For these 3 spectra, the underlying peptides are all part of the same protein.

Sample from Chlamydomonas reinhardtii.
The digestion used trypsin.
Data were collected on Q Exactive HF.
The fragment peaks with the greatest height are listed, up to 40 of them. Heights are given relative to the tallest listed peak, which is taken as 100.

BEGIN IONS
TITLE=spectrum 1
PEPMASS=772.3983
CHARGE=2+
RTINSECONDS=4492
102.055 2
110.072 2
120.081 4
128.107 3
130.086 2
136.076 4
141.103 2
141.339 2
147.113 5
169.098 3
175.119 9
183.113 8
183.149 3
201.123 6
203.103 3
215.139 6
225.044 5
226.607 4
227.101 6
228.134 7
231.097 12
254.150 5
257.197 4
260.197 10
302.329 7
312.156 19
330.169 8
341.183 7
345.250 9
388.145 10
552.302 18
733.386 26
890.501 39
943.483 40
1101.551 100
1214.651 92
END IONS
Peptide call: VTELSADLYEYLK (99%)
Marked peaks: 147.113: y1+; 260.197: y2+; 552.302: y4+; 943.483: y7+; 1101.551: y9+; 1214.651: y10+; 201.123: b2+; 330.169: b3+; 130.086: y1-NH3+; 183.113: b2-H2O+; 312.156: b3-H2O+; 203.103: int TE-CO; 231.097: int TE; 102.055: imm E; 136.076: imm Y

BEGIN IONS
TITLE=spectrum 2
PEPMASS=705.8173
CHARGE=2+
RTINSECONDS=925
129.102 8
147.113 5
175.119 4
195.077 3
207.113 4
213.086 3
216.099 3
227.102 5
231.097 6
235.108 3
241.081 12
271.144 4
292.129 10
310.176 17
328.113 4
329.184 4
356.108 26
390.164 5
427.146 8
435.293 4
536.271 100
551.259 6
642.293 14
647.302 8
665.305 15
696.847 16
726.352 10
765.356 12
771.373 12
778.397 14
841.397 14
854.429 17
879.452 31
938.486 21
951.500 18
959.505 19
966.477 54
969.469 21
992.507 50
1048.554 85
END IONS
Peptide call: EEDASTLEPEYK (99%)
Marked peaks: 147.113: y1+; 310.176: y2+; 536.271: y4+; 778.397: y6+; 879.452: y7+; 966.477: y8+; 129.102: y1-H2O+; 647.302: y5-H2O+; 241.081: b2-H2O+; 356.108: b3-H2O+; 427.146: b4-H2O+; 231.097: a2+; 227.102: int EP; 390.164: int PEY

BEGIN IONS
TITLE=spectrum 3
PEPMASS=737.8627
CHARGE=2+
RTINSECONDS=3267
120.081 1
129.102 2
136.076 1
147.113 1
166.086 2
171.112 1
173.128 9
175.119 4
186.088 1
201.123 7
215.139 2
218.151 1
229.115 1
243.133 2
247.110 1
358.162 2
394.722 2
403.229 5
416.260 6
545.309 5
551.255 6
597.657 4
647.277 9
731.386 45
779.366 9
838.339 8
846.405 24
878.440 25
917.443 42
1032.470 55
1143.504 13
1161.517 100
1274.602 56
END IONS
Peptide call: SIIEDADWEQLR (99%)
Marked peaks: 175.119: y1+; 416.260: y3+; 545.309: y4+; 731.386: y5+; 846.405: y6+; 917.443: y7+; 1032.470: y8+; 1161.517: y9+; 1274.602: y10+; 201.123: b2+; 1143.504: y9-H2O+; 173.128: a2+; 215.139: int IE-CO; 243.133: int IE; 358.162: int IED

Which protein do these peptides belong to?
CR008 protein (CHLRE_03g169900v5, Q84X79).

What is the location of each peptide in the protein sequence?
EEDASTLEPEYK (115-126), SIIEDADWEQLR (181-192), VTELSADLYEYLK (225-237).

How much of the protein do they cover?
The sequence coverage is 37 of 300 residues, equal to 12%.